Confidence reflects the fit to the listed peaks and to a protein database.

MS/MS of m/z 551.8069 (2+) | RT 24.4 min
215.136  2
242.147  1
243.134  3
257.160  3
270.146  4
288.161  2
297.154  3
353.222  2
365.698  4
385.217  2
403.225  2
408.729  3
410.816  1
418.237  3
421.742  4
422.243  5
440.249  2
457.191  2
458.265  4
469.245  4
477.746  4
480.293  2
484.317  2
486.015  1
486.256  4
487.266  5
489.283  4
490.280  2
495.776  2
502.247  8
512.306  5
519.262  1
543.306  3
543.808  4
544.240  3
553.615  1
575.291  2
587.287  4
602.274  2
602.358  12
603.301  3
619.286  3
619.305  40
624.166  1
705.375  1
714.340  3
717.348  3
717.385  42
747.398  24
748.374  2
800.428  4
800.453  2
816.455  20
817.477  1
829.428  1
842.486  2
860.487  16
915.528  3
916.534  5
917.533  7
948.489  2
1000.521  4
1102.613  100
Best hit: LELKTDEVR (very high, 99%)
Modifications: none; Formula: C47H83N13O17; Bonds covered: 5 of 8; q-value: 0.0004; Source protein: Polyphosphate kinase (ppk, A0A1M5IBI1); Location: 162-170; Protein's organism: Flavobacterium johnsoniae; Order not fixed by the main ion series: L1-E2, T5-D6, V8-R9
Peak labels:
precursor: 1102.61
y5: 619.31
y6: 747.40
y7: 860.49
y8-H2O++: 486.26
y7-H2O++: 421.74
y2-NH3: 257.16
b2: 243.13
a2: 215.14
y3: 403.23
y5-NH3: 602.27
y3-H2O: 385.22
b4: 484.32
b7: 829.43
Probable co-eluting peptide: STVVDIAKDR (2+), giving y3 418.24, b5 502.25, y5 602.36, y6 717.39, y7 816.46, y8 915.53

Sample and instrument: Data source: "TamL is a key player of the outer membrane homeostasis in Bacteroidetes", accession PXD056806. Organism(s): Flavobacterium johnsoniae. The sample: medium: CYE medium. Digestion: trypsin. Mass spectrometer: timsTOF Pro.